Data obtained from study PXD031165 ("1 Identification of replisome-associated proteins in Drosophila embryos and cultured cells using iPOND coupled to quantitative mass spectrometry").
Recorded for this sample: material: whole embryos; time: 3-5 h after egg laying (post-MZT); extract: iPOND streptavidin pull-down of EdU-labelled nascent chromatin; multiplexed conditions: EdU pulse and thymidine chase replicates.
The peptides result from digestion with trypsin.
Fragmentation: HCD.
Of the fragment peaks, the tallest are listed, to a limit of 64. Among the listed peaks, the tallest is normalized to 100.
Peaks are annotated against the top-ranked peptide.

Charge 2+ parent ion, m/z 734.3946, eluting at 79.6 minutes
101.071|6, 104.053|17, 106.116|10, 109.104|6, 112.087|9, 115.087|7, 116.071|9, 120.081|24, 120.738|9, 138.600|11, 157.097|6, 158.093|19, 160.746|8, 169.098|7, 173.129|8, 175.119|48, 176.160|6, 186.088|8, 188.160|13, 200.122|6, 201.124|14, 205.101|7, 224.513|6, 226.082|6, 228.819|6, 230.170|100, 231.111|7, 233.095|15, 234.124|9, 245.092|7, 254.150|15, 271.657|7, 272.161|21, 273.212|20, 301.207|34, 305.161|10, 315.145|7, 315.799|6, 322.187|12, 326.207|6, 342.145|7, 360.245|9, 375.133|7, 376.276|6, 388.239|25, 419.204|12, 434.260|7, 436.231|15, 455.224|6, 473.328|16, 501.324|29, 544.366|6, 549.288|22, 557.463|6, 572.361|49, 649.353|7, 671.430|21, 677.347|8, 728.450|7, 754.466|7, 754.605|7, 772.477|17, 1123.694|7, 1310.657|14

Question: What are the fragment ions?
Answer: 104.053 M immonium | 112.087 R-NH3 immonium | 120.081 F immonium | 158.093 y1-NH3 | 173.129 internal-SL-CO | 175.119 y1 | 201.124 internal-SL | 205.101 internal-TM-CO | 230.170 intact tag | 233.095 internal-TM | 254.150 internal-SLA-H2O | 272.161 internal-SLA | 273.212 a1 | 301.207 b1 | 305.161 y2-NH3 | 322.187 y2 | 360.245 a2 | 375.133 internal-MEN | 388.239 b2 | 419.204 y3-NH3 | 436.231 y3 | 473.328 a3 | 501.324 b3 | 544.366 a4 | 572.361 b4 | 671.430 b5 | 754.466 b6-H2O | 772.477 b6

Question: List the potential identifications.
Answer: [+229.1629]-ASLAVTMENFR
Match confidence: firm
Other candidates: none